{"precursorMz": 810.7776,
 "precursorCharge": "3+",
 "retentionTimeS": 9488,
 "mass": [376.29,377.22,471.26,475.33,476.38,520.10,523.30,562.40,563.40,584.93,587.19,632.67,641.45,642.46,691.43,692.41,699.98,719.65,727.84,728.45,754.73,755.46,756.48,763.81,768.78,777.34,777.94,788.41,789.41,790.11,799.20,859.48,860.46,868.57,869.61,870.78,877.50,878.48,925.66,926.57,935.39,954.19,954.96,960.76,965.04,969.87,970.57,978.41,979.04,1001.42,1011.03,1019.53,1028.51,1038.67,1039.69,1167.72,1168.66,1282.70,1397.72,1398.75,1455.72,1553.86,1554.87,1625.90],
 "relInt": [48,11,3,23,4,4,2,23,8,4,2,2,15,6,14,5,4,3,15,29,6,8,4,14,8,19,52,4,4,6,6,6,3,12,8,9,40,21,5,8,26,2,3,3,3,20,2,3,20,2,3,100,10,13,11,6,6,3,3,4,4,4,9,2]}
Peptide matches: {"[TMT6plex]-LQGINLGLEDDGVADESVK[TMT6plex]": "99%"}
Modified residues: a TMT 6/10/11-plex tag on the N-terminus and a TMT 6/10/11-plex tag on K19; Molecular formula: C99[13C]8H178N24[15N]2O37; Calculated monoisotopic mass: 2429.3055 Da; Error: +2.2 ppm; Backbone bonds with an ion: 15 of 18; Organism: Homo sapiens; Observed mass: 2429.311 Da; Order not fixed by the main ion series: L1-Q2, G3-I4, A14-D15
Annotation:
y(1) 376.29
y(2) 475.33
y(3) 562.40
y(4) 691.43
y(6) 877.50
b(2) 471.26
b(4) 641.45
b(5) 755.46
b(6) 868.57
b(7) 925.66
b(8) 1038.67
b(9) 1167.72
b(10) 1282.70
b(11) 1397.72
b(12)^2 727.84
b(13) 1553.86
b(13)^2 777.34
b(15)^2 870.78
b(16)^2 935.39
b(17)^2 978.41
b(18)^2 1028.51
y(5)-H2O 788.41
y(6)-H2O 859.48
y(1)+i 377.22
y(2)+i 476.38
y(3)+i 563.40
b(4)+i 642.46
y(4)+i 692.41
b(5)+i 756.48
b(6)+i 869.61
y(6)+i 878.48
b(8)+i 1039.69

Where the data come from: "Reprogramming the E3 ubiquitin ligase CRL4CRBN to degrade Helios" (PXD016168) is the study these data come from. Derived from Homo sapiens. Experimental condition: run type: fraction series; strain: Jurkat; material: cells; health: T-cell acute lymphoblastic leukemia cell line; time: 4 hours; tmt channels: vehicle (DMSO) x3, ALV1 1 µM, ALV2 1 µM; fraction: 2. Digestion protease: trypsin. Note that the data were acquired on Orbitrap Fusion Lumos with CID fragmentation. Expect fragment mass errors of up to 0.5 m/z.